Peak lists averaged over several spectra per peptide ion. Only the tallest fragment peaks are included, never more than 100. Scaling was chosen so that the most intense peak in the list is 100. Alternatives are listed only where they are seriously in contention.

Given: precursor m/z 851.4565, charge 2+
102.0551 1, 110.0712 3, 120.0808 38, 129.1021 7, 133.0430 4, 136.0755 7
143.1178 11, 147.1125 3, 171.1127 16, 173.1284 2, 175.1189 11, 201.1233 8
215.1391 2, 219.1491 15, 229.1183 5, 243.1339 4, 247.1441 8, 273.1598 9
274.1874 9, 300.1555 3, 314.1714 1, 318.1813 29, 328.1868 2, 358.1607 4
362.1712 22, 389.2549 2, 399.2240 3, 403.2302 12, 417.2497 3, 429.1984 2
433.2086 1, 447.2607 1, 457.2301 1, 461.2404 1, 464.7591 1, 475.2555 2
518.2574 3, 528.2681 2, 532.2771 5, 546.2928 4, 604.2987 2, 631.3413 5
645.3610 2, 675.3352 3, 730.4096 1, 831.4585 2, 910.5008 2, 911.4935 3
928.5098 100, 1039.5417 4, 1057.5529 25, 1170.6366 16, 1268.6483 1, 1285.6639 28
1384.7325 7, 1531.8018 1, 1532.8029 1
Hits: {"AVFVDLEPTVIDEVR": 0.85, "AVFVDLEPTVLDEVR": 0.15}
Modified residues: none
Calculated monoisotopic mass: 1700.8985 Da
Share of listed intensity explained: 88%
Backbone bonds with an ion: 13 of 14
Residues the ladder does not order: A1-V2
Fragment matches (first sequence):
ion	m/z
Imm-E	102.0551
Imm-F	120.0808
a2+	143.1178
b2+	171.1127
internal-TV-CO	173.1284
y1+	175.1189
internal-TV	201.1233
internal-LE-CO	215.1391
internal-VF-CO	219.1491
internal-DL	229.1183
internal-LE	243.1339
internal-VF	247.1441
y2+	274.1874
b3+	318.1813
internal-VDL	328.1868
internal-DLE	358.1607
internal-FVD	362.1712
a4+	389.2549
y3+	403.2302
b4+	417.2497
internal-VDLE	457.2301
internal-VFVD	461.2404
y8++	464.7591
internal-FVDL	475.2555
y4+	518.2574
b5+	532.2771
y5+	631.3413
b6+	645.3610
y6+	730.4096
y7+	831.4585
y8-H2O+	910.5008
y8+	928.5098
y9-H2O+	1039.5417
y9+	1057.5529
y10+	1170.6366
y11-NH3+	1268.6483
y11+	1285.6639
y12+	1384.7325
y13+	1531.8018
y13+ isotope	1532.8029

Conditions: Taxon: Homo sapiens. The fragments were produced by HCD.